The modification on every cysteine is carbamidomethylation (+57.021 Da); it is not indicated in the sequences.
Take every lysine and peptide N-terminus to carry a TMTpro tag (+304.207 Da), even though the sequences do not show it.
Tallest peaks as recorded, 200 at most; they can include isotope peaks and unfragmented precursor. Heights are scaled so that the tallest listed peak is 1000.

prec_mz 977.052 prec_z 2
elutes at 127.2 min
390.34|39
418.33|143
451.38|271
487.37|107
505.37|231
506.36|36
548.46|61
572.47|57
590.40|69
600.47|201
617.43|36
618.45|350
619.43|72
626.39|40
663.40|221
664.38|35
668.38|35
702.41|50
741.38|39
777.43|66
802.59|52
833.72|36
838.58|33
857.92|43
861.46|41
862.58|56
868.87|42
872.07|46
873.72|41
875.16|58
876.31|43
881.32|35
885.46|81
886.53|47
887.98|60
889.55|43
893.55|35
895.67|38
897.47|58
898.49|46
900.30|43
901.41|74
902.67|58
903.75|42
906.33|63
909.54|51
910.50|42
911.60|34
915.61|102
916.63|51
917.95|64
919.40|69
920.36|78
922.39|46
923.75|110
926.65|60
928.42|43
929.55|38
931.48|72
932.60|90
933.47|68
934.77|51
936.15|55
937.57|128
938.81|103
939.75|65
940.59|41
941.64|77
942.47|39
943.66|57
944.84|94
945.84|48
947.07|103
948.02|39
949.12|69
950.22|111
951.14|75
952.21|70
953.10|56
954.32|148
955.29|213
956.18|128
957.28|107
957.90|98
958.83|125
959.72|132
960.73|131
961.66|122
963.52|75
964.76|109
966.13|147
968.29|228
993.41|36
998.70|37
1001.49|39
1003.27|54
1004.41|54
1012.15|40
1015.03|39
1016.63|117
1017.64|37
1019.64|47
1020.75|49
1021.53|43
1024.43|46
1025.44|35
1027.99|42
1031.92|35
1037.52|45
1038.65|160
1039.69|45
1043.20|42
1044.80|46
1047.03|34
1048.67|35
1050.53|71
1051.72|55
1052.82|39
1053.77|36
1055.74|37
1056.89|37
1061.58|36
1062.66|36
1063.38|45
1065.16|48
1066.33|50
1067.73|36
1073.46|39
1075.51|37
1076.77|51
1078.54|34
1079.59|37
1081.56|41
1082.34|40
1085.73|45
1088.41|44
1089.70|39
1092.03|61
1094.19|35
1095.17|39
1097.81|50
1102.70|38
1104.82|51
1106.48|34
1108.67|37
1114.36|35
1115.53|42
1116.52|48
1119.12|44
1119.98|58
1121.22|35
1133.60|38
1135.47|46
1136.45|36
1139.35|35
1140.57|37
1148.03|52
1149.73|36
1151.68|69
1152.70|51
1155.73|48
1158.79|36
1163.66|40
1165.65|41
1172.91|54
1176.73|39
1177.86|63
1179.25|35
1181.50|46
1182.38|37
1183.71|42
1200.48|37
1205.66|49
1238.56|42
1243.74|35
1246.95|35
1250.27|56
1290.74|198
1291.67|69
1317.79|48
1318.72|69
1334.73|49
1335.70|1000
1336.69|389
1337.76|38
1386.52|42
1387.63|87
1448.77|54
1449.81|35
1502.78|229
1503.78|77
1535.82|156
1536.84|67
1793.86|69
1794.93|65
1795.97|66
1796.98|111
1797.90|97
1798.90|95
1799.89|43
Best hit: LSIPSLTCNPDK
Certainty: 0.99
Chemical formula: C73[13C]14H147N17[15N]4O26S | Calculated monoisotopic mass: 1952.0898 Da | Backbone bonds with an ion: 9 of 11 | Residues whose order the peaks leave open: P4-S5, P10-D11
What each peak is: 390.34: a1, 418.33: b1, 451.38: y1, 487.37: b2-H2O, 505.37: b2, 506.36: b2 isotope, 590.40: a3, 600.47: b3-H2O, 618.45: b3, 619.43: b3 isotope, 663.40: y3, 664.38: y3 isotope, 777.43: y4, 802.59: b5, 915.61: b6, 916.63: b6 isotope, 937.57: y5, 968.29: prec-H2O 2+, 1016.63: b7, 1017.64: b7 isotope, 1038.65: y6, 1039.69: y6 isotope, 1133.60: y7-H2O, 1151.68: y7, 1152.70: y7 isotope, 1176.73: b8, 1290.74: b9, 1291.67: b9 isotope, 1318.72: y9-NH3, 1335.70: y9, 1336.69: y9 isotope, 1448.77: y10, 1449.81: y10 isotope, 1502.78: b11, 1503.78: b11 isotope, 1535.82: y11, 1536.84: y11 isotope

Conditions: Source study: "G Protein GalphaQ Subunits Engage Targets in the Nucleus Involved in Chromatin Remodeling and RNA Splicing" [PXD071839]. Organism: Homo sapiens. Conditions of this sample: strain: HEK293A; material: cells; extract: streptavidin pulldown of biotinylated proteins; multiplexed conditions: Galphaq(Q209L)-TurboID, Galphaq(wild type)-TurboID, TurboID-CaaX control. The protein sample was treated with trypsin for digestion. Mass spectrometer: Orbitrap Fusion. Fragmentation method: CID. MS2 resolution: low (0.5 m/z tolerance).